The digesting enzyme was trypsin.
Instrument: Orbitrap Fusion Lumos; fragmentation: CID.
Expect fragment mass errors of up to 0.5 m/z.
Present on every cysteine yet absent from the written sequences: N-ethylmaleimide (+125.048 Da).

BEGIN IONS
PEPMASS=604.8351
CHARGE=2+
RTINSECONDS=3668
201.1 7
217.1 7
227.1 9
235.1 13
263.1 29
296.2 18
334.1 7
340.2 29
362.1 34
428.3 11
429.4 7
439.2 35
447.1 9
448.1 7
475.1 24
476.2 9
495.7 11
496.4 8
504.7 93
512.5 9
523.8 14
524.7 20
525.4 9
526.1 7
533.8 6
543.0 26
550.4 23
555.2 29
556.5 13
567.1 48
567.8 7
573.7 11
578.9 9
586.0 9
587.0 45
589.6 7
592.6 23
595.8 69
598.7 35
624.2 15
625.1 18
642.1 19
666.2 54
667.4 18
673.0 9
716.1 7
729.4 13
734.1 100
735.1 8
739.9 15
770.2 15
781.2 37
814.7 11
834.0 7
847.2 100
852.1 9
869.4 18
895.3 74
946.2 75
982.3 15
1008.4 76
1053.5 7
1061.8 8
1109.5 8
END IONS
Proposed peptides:
  VTLNDVQVLAH (firm, 99%)
Modifications: none
Calculated mass: 1207.6561 Da
Error: -0.4 ppm
Explained intensity: 46%
Backbone bonds with an ion: 10 of 10
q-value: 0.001
Neutral mass: 1207.656 Da
Termini: one end was not made by the enzyme
Order not fixed by the main ion series: none
Annotation: 439.2 [y4], 567.1 [y5], 666.2 [y6], 334.1 [y6++], 781.2 [y7], 895.3 [y8], 1008.4 [y9], 504.7 [y9++], 1109.5 [y10], 555.2 [y10++], 201.1 [b2], 543.0 [b5], 642.1 [b6], 770.2 [b7], 869.4 [b8], 982.3 [b9], 1053.5 [b10], 526.1 [b5-NH3], 624.2 [b6-H2O], 625.1 [b6-NH3], 595.8 [prec-H2O++], 667.4 [y6 M+1]